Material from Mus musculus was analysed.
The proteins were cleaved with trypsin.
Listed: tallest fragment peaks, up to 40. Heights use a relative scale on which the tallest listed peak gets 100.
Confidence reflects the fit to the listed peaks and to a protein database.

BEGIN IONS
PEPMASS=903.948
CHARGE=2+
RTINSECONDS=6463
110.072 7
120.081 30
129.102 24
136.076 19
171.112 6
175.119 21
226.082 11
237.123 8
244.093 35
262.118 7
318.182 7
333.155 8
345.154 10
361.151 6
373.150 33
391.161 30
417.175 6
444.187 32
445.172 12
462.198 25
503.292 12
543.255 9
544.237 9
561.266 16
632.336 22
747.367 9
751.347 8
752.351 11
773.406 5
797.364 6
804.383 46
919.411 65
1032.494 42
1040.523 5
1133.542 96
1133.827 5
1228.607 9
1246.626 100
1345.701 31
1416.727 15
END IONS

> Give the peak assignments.
120.08 -> F immonium, 171.11 -> internal-AV, 175.12 -> y1, 226.08 -> b2-18, 244.09 -> b2, 262.12 -> internal-NF, 318.18 -> internal-FAV, 333.16 -> internal-NFA, 373.15 -> b3-18, 391.16 -> b3, 444.19 -> b4-18, 445.17 -> b4-17, 462.20 -> b4, 503.29 -> y5, 543.26 -> b5-18, 544.24 -> b5-17, 561.27 -> b5, 632.34 -> y6, 747.37 -> y7, 773.41 -> y15-18^2+, 804.38 -> y8, 919.41 -> y9, 1032.49 -> y10, 1133.54 -> y11, 1228.61 -> y12-18, 1246.63 -> y12, 1345.70 -> y13, 1416.73 -> y14

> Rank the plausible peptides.
ENFAVLTIDGDEASAVR (prob. 99%)

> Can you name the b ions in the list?
b2, b3, b4 and b5.

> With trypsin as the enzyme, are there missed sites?
No missed sites.